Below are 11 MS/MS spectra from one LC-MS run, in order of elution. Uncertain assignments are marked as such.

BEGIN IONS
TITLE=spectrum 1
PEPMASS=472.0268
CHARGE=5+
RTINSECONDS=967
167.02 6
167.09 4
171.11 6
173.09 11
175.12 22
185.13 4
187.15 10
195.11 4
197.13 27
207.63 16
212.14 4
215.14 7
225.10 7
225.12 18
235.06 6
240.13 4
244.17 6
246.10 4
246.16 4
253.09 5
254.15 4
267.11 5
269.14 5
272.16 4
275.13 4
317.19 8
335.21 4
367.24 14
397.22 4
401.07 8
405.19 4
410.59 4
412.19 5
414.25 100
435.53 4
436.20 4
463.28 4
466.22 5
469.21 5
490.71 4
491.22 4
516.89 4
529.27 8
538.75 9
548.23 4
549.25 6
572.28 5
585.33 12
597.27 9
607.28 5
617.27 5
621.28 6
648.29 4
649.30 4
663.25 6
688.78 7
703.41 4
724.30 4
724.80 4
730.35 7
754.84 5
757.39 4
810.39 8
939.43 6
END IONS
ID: ELGITAGS[Dehydrated]HSAHHHESGHDPAAR - low or E[Dehydrated]LGITAGSHSAHHHESGHDPAAR - very low or ELGIT[Dehydrated]AGSHSAHHHESGHDPAAR - very low
Fragment assignments for the leading candidate: 175.12 is y1 | 246.16 is y2 | 317.19 is y3 | 414.25 is y4 | 207.63 is y4²⁺ | 529.27 is y5 | 810.39 is y8 | 939.43 is y9 | 538.75 is y10²⁺ | 607.28 is y11²⁺ | 405.19 is y11³⁺ | 754.84 is y14²⁺ | 549.25 is y15³⁺ | 585.33 is b6 | 572.28 is b12²⁺ | 648.29 is b19³⁺ | 397.22 is y4-NH3 | 225.12 is b2-H2O | 215.14 is a2 | 272.16 is a3 | 171.11 is internal-LG | 173.09 is internal-TA | 225.10 is internal-HS | 240.13 is internal-PAA | 253.09 is internal-HD | 267.11 is internal-HE | 275.13 is internal-HH | 412.19 is internal-HHH

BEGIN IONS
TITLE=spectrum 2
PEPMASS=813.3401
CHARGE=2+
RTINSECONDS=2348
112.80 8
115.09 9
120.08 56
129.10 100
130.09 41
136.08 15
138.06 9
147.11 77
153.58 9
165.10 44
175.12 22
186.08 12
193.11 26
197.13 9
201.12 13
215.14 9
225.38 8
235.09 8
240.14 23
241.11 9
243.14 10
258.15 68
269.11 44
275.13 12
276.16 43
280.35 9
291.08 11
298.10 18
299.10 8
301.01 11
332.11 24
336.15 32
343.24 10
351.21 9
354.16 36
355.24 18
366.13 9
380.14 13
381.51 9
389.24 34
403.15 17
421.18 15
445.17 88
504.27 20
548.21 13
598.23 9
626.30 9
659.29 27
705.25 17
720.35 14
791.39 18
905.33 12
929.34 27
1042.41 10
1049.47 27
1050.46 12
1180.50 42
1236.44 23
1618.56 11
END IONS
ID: FC[Carbamidomethyl]HMEEASEDIEK at M+1 - very high
PTMs: carbamidomethylation on C2
Monoisotopic mass: 1623.6545 Da
Bond coverage: 10 of 12
Stretches of unproven order: F1-C2, S8-E9
Fragment assignments: 147.11 is y1 | 276.16 is y2 | 389.24 is y3 | 504.27 is y4 | 720.35 is y6 | 791.39 is y7 | 1049.47 is y9 | 1180.50 is y10 | 659.29 is y11²⁺ | 445.17 is b3 | 705.25 is b5 | 905.33 is b7 | 1236.44 is b10 | 129.10 is y1-H2O | 130.09 is y1-NH3 | 258.15 is y2-H2O | 215.14 is internal-IE-CO | 241.11 is internal-HM-CO | 243.14 is internal-IE | 269.11 is internal-HM | 298.10 is internal-C[Carbamidomethyl]H | 332.11 is internal-SED | 403.15 is internal-ASED | 120.08 is immonium F

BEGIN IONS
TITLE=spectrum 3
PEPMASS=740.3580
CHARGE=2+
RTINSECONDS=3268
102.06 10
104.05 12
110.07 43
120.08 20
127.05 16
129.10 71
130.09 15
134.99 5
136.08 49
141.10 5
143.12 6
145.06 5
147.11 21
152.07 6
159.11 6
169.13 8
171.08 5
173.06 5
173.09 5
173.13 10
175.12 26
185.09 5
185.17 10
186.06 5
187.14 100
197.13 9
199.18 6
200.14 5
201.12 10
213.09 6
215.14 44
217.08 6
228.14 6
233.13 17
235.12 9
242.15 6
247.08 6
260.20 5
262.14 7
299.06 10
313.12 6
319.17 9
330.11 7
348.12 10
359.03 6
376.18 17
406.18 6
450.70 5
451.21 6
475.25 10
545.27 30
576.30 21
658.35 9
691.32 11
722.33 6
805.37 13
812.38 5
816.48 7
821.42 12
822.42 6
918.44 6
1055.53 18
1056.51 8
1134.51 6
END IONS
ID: TLMDTINN[Deamidated]TVNDK - high or TLMDTIN[Deamidated]NTVNDK - very low
PTMs: deamidation on N8
Monoisotopic mass: 1478.6923 Da
Precursor mass error: +6.2 ppm
Bond coverage: 9 of 12
Stretches of unproven order: T1-L2, M3-T5
Fragment assignments for the leading candidate: 147.11 is y1 | 262.14 is y2 | 376.18 is y3 | 475.25 is y4 | 576.30 is y5 | 691.32 is y6 | 805.37 is y7 | 918.44 is y8 | 215.14 is b2 | 129.10 is y1-H2O | 130.09 is y1-NH3 | 197.13 is b2-H2O | 187.14 is a2 | 330.11 is internal-MDT-H2O | 348.12 is internal-MDT | 104.05 is immonium M

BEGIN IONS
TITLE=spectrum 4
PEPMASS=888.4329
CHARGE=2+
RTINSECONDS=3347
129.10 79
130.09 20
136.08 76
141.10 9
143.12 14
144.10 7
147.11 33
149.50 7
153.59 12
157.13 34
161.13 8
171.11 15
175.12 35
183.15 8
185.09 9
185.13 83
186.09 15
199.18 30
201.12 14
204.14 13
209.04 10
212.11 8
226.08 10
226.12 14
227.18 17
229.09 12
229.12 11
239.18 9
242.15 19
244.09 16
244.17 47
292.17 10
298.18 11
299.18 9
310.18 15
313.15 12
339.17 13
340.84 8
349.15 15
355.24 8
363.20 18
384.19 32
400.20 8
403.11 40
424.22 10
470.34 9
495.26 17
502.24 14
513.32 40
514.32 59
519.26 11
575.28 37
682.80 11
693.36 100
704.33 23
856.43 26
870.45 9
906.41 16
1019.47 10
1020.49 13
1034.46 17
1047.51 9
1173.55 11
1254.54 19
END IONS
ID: IAVENNNYYPTNAYK at M+2 - high
PTMs: none
Monoisotopic mass: 1772.8370 Da
Bond coverage: 6 of 14
Stretches of unproven order: I1-A2, V3-Y8, P10-T11, N12-A13
Fragment assignments: 147.11 is y1 | 310.18 is y2 | 495.26 is y4 | 693.36 is y6 | 856.43 is y7 | 185.13 is b2 | 129.10 is y1-H2O | 130.09 is y1-NH3 | 292.17 is y2-H2O | 157.13 is a2 | 313.15 is internal-PTN | 349.15 is internal-NAY | 384.19 is internal-PTNA | 136.08 is immonium Y

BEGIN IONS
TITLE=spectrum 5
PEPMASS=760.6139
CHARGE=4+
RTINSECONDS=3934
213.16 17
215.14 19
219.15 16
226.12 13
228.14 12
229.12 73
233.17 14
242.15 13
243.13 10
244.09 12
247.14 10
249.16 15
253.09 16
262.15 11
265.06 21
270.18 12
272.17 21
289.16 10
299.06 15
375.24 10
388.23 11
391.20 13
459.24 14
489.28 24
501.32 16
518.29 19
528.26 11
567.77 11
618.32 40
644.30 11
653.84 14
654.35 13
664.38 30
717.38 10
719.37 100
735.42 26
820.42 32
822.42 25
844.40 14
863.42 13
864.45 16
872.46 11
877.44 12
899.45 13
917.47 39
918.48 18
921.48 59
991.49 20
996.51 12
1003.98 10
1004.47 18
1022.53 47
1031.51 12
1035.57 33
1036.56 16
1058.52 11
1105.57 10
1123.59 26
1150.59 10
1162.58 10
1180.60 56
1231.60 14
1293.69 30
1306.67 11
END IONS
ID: KFDHTYLNDMEHFKAENPTTENISR at M+2 - very high
PTMs: none
Monoisotopic mass: 3036.4036 Da
Bond coverage: 13 of 24
Stretches of unproven order: K1-D3, T5-D9, M10-E11, H12-K14, A15-E16, S24-R25
Fragment assignments: 262.15 is y2 | 375.24 is y3 | 489.28 is y4 | 618.32 is y5 | 719.37 is y6 | 820.42 is y7 | 917.47 is y8 | 459.24 is y8²⁺ | 1031.51 is y9 | 1231.60 is y11 | 822.42 is y14²⁺ | 391.20 is b3 | 528.26 is b4 | 567.77 is b9²⁺ | 899.45 is y8-H2O

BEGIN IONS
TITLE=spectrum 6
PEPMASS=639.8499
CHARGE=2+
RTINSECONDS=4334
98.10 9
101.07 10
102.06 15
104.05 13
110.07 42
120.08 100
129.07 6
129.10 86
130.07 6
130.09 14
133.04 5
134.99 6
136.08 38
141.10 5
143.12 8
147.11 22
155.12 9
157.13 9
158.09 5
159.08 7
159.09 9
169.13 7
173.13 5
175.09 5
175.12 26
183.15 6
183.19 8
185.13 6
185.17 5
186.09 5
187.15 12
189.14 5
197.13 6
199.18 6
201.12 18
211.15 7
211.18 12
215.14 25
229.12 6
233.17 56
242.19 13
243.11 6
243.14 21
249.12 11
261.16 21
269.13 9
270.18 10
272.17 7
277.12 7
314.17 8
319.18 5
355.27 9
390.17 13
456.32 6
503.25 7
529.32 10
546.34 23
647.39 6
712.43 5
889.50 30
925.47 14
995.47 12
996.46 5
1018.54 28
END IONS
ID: LFEGGQTPLFR[Methyl] - moderate
Fragment assignments: 189.14 is y1 | 546.34 is y4 | 647.39 is y5 | 889.50 is y8 | 1018.54 is y9 | 261.16 is b2 | 319.18 is y2-NH3 | 529.32 is y4-NH3 | 233.17 is a2 | 243.11 is internal-GGQ | 101.07 is immonium Q | 102.06 is immonium E | 120.08 is immonium F

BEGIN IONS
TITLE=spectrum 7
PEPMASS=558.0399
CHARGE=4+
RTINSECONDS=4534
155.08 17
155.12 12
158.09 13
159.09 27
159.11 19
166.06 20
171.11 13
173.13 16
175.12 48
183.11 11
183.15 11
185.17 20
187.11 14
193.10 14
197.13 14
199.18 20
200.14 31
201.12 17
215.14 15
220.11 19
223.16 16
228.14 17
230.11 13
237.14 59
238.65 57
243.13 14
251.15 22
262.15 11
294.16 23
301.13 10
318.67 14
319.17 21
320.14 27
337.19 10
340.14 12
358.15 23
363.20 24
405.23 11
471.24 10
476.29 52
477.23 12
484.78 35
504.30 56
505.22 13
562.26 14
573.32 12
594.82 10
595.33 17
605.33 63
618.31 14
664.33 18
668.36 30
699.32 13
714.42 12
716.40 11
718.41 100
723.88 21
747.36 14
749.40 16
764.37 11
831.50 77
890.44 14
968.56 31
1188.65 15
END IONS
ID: VHGPIC[Carbamidomethyl]TQFGYHLIEITSR at M+1 - very high
PTMs: carbamidomethylation on C6
Monoisotopic mass: 2227.1208 Da
Bond coverage: 14 of 18
Stretches of unproven order: V1-H2, P4-I5, T7-Q8, G10-Y11
Fragment assignments: 175.12 is y1 | 262.15 is y2 | 363.20 is y3 | 476.29 is y4 | 605.33 is y5 | 718.41 is y6 | 831.50 is y7 | 968.56 is y8 | 484.78 is y8²⁺ | 1188.65 is y10 | 594.82 is y10²⁺ | 668.36 is y11²⁺ | 237.14 is b2 | 294.16 is b3 | 504.30 is b5 | 664.33 is b6 | 699.32 is b12²⁺ | 158.09 is y1-NH3 | 723.88 is y12-NH3²⁺ | 747.36 is b7-H2O | 155.08 is internal-GP | 197.13 is internal-IT-H2O | 215.14 is internal-IT | 223.16 is internal-HL-CO | 230.11 is internal-TQ | 243.13 is internal-IE | 251.15 is internal-HL | 301.13 is internal-YH | 358.15 is internal-GYH | 405.23 is internal-HGPI | 471.24 is internal-GYHL | 505.22 is internal-FGYH | 595.33 is y10²⁺+i

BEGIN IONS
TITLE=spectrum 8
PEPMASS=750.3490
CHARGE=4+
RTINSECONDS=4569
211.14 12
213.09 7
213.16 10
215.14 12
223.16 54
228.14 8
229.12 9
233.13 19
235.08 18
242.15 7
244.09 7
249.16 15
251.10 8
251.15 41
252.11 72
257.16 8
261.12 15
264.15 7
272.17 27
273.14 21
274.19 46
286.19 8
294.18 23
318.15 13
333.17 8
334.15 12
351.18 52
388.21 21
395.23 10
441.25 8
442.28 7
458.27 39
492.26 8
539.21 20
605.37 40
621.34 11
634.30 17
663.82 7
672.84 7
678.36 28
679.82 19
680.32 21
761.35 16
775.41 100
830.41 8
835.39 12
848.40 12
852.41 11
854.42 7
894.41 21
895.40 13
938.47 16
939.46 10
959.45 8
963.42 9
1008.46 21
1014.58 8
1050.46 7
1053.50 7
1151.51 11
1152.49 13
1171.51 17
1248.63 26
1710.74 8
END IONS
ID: NHVPGTVHTNWDYPYYDYPGYPVSR at M+1 - high
PTMs: none
Monoisotopic mass: 2996.3518 Da
Bond coverage: 10 of 24
Stretches of unproven order: N1-H2, P4-D12, P14-Y16, P22-R25
Fragment assignments: 458.27 is y4 | 621.34 is y5 | 678.36 is y6 | 775.41 is y7 | 388.21 is y7²⁺ | 938.47 is y8 | 1053.50 is y9 | 252.11 is b2 | 351.18 is b3 | 679.82 is b12²⁺ | 761.35 is b13²⁺ | 441.25 is y4-NH3 | 235.08 is b2-NH3 | 333.17 is b3-H2O | 334.15 is b3-NH3 | 1151.51 is b19-H2O²⁺ | 318.15 is internal-YPG | 680.32 is b12²⁺+i

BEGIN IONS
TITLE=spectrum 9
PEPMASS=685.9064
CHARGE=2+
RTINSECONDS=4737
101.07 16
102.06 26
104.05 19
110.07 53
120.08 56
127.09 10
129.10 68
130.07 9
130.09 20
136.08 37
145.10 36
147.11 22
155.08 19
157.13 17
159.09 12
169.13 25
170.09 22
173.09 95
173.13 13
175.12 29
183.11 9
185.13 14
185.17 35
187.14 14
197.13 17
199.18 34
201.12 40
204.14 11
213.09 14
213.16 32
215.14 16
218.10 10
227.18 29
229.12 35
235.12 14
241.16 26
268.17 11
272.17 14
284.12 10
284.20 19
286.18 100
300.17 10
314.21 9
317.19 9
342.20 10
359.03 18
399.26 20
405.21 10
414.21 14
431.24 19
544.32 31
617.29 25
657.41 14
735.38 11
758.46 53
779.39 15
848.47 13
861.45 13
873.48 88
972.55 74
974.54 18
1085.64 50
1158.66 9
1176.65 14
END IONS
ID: TAILVDTIINQR[Methyl] - low
Fragment assignments: 317.19 is y2 | 431.24 is y3 | 544.32 is y4 | 657.41 is y5 | 758.46 is y6 | 873.48 is y7 | 972.55 is y8 | 1085.64 is y9 | 173.09 is b2 | 286.18 is b3 | 399.26 is b4 | 300.17 is y2-NH3 | 414.21 is y3-NH3 | 155.08 is b2-H2O | 268.17 is b3-H2O | 145.10 is a2 | 101.07 is immonium Q

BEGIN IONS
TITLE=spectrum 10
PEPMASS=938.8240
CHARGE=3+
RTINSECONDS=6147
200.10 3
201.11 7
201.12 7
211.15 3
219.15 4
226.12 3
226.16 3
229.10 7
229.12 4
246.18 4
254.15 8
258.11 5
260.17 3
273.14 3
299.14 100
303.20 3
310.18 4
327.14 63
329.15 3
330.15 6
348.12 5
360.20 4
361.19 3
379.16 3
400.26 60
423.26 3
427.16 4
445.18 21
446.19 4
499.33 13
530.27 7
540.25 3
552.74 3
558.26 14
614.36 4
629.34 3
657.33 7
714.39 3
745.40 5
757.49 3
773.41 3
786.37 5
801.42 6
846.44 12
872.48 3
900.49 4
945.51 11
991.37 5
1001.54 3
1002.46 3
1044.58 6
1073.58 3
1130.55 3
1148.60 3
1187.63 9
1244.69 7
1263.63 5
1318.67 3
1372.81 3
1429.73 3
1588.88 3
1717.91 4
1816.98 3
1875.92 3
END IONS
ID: YYIPMTDIVETDKSLVVTMDVPGVK at M+1 - very high
PTMs: none
Monoisotopic mass: 2812.4279 Da
Bond coverage: 17 of 24
Stretches of unproven order: P4-M5, T6-I8, T11-D12, S14-L15, V24-K25
Fragment assignments: 246.18 is y2 | 303.20 is y3 | 400.26 is y4 | 499.33 is y5 | 614.36 is y6 | 745.40 is y7 | 846.44 is y8 | 945.51 is y9 | 1044.58 is y10 | 1244.69 is y12 | 1372.81 is y13 | 1588.88 is y15 | 1717.91 is y16 | 1816.98 is y17 | 1073.58 is y20²⁺ | 1187.63 is y22²⁺ | 327.14 is b2 | 900.49 is y17-NH3²⁺ | 299.14 is a2 | 201.11 is internal-PM-CO | 201.12 is internal-SL | 211.15 is internal-IP | 229.10 is internal-PM | 229.12 is internal-DI | 254.15 is internal-VPG | 348.12 is internal-MTD | 445.18 is internal-PMTD | 558.26 is internal-PMTDI | 657.33 is internal-PMTDIV

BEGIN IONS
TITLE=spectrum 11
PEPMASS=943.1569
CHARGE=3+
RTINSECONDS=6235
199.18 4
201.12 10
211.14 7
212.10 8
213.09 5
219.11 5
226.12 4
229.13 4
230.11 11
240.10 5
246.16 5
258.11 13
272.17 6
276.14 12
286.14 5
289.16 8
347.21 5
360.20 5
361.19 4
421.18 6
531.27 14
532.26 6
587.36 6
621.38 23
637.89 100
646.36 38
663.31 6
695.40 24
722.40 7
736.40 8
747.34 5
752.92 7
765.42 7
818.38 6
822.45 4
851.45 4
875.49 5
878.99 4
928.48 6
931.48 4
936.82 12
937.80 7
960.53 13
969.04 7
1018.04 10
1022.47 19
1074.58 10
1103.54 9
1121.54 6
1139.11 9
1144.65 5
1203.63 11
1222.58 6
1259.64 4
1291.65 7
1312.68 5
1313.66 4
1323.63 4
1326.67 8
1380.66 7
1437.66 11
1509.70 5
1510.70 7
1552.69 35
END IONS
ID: SSTQEELDYLRDDLGLVRDYLVAR at M+1 - high
PTMs: none
Monoisotopic mass: 2825.4196 Da
Bond coverage: 8 of 23
Stretches of unproven order: S1-D8, Y9-R11, L14-R18, Y20-V22
Fragment assignments: 246.16 is y2 | 621.38 is y5 | 736.40 is y6 | 637.89 is y11²⁺ | 695.40 is y12²⁺ | 752.92 is y13²⁺ | 969.04 is y16²⁺ | 1437.66 is b12 | 1552.69 is b13 | 1103.54 is b19²⁺ | 1326.67 is b23²⁺ | 229.13 is y2-NH3 | 875.49 is y7-NH3 | 1144.65 is y10-NH3 | 822.45 is y14-NH3²⁺ | 878.99 is y15-NH3²⁺ | 960.53 is y16-NH3²⁺ | 1018.04 is y17-NH3²⁺ | 1074.58 is y18-NH3²⁺ | 1139.11 is y19-NH3²⁺ | 1203.63 is y20-NH3²⁺ | 258.11 is b3-H2O | 936.82 is prec-H2O³⁺ | 212.10 is internal-TQ-H2O | 230.11 is internal-TQ | 286.14 is internal-DLG

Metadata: Species in the dataset: Candidatus Kuenenia stuttgartensis and Candidatus Brocadia sapporoensis. The study characterises the surface-layer protein glycosylation of anammox bacteria, mainly Ca. Kuenenia stuttgartiensis, using a new untargeted glycoproteomics approach that bins glycan masses from high-resolution shotgun proteomics data. Enrichment culture biomass and a gel-isolated putative surface-layer protein of Ca. Brocadia sapporoensis were analysed. Bead-beating lysis, TCA precipitation, reduction/alkylation, trypsin digestion, HLB desalting, optional ZIC glycopeptide enrichment or in-gel digestion; nanoLC C18 on Q Exactive Plus, DDA top10 (MS2 17K or 140K resolution). For digestion, trypsin was used. Fragmentation | HCD.